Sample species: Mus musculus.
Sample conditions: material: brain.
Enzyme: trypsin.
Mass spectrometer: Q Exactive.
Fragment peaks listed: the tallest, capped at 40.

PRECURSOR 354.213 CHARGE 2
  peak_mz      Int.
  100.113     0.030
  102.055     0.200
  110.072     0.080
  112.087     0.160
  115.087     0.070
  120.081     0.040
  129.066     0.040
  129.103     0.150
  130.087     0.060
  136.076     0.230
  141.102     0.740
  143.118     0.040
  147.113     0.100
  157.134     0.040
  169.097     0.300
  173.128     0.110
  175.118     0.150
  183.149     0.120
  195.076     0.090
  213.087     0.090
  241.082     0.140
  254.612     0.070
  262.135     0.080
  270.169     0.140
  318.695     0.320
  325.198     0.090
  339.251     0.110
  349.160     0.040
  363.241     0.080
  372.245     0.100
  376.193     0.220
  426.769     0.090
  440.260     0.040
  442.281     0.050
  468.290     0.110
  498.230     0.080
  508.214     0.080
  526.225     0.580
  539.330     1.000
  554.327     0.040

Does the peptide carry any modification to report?
None to report.

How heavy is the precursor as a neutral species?
706.411 Da; that is (m/z − 1.00728) times 2.

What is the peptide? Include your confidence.
APPPVAR
Match confidence: 0.90

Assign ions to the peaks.
175.118 -> y1 | 442.281 -> y4 | 539.330 -> y5 | 270.169 -> y5^2+ | 318.695 -> y6^2+ | 169.097 -> b2 | 141.102 -> a2 | 112.087 -> Imm-R-17

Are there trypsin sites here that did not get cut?
Count: 0.

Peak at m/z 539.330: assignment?
The m/z 539.330 peak is y5, meaning the last 5 residues (PPVAR), charge 1+.